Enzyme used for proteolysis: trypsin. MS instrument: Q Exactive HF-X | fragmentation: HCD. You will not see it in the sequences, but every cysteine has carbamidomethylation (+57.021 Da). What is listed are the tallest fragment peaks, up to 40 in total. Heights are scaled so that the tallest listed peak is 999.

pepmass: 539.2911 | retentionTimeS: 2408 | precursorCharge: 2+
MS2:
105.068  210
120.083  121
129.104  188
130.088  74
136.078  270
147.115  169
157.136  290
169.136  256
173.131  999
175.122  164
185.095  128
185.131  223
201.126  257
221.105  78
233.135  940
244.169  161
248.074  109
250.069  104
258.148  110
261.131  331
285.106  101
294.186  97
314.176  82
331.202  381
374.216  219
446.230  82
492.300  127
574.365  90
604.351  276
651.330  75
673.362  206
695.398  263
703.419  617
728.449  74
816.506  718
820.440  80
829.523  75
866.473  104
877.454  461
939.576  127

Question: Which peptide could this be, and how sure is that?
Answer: TVGFGAVDPSK
P(correct): 99%
Other possibilities: nothing close

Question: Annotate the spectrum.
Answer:
- 120.083: immonium F
- 129.104: y1-H2O
- 130.088: y1-NH3
- 147.115: y1
- 173.131: a2
- 201.126: b2
- 258.148: b3
- 314.176: y3-NH3
- 331.202: y3
- 446.230: y4
- 673.362: y7
- 820.440: y8
- 877.454: y9